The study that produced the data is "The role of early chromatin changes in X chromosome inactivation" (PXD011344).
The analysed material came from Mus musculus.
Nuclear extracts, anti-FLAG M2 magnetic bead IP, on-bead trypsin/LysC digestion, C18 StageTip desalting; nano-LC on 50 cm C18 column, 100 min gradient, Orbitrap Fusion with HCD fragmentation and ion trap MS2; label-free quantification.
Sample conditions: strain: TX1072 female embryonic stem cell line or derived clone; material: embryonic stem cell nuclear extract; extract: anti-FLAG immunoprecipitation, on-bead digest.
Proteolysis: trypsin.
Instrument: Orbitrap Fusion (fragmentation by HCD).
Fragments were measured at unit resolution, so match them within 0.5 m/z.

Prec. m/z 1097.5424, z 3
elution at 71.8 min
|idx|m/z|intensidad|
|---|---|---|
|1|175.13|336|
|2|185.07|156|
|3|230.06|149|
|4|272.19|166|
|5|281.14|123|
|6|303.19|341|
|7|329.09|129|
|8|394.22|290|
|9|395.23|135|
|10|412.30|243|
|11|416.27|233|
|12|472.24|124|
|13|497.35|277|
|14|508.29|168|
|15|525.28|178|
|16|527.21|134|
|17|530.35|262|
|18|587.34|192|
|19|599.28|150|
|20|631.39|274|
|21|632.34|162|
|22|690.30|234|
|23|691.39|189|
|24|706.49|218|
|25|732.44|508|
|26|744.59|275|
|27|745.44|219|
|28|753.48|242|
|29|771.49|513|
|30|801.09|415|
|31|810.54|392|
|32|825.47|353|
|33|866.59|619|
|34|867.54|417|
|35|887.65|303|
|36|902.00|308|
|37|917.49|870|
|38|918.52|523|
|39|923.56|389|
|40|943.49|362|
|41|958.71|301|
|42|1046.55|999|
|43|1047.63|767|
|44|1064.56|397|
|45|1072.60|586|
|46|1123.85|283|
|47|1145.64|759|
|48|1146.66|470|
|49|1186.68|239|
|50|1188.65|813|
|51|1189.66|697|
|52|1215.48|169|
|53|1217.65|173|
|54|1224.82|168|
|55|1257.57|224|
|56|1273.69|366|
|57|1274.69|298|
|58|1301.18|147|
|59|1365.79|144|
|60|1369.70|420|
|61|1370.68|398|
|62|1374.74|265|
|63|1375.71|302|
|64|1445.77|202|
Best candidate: VREAMCPGVSGEDSSLLLATQVEGQTTNLQR picked at isotope +1 (0.85)
Mods: none | Share of listed intensity explained: 48% | Protein: Junction plakoglobin (Jup, Q02257)
Marked peaks:
175.13  y1
303.19  y2
394.22  b7++
416.27  y3
472.24  b9++
530.35  y4
587.34  b5
631.39  y5
690.30  b6
732.44  y6
753.48  b15++
801.09  b16-H2O++
866.59  b17++
917.49  y8
918.52  y8 M+1
943.49  b9
958.71  b19++
1046.55  y9
1047.63  y9 M+1
1145.64  y10
1146.66  y10 M+1
1273.69  y11
1274.69  y11 M+1
1374.74  y12
1445.77  y13